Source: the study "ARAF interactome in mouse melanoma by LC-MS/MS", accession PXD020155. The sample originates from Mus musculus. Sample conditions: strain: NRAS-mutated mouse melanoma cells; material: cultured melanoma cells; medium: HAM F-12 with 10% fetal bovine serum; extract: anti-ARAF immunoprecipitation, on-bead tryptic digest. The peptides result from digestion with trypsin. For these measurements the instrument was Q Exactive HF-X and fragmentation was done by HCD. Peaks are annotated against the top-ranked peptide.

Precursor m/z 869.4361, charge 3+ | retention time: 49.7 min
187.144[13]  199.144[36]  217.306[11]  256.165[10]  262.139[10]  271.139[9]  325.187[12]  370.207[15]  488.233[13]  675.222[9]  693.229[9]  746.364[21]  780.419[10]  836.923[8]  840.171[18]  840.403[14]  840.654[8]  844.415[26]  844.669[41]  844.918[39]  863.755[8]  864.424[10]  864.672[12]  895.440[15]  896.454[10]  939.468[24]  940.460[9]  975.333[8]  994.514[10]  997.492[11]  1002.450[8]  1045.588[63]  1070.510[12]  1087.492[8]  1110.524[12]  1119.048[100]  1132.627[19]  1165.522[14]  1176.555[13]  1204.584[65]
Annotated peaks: y6 = 780.42; y7 +D = 895.44; y8 +V = 994.51; y16++ = 939.47; y18++ +FD = 1070.51; y19++ +P = 1119.05; y21++ +GN = 1204.58; b2 +VV = 199.14; b3 +G = 256.17; b4 +N = 370.21; y19-NH3++ = 1110.52; precursor-NH3+++ = 863.76; int. VGN = 271.14; int. PQV = 325.19
Possible sequences:
- VVGNPFDSRTEQGPQVDETQFKK - 0.90
Monoisotopic mass: 2605.2772 Da | Precursor mass error: +3.5 ppm | Matched intensity: 45% | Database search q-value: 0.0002 | Protein match: Aldehyde dehydrogenase, mitochondrial (Aldh2, P47738) | Protein positions: 349-371 | Residues the ladder does not order: F6-D7, S8-Q15, E18-K23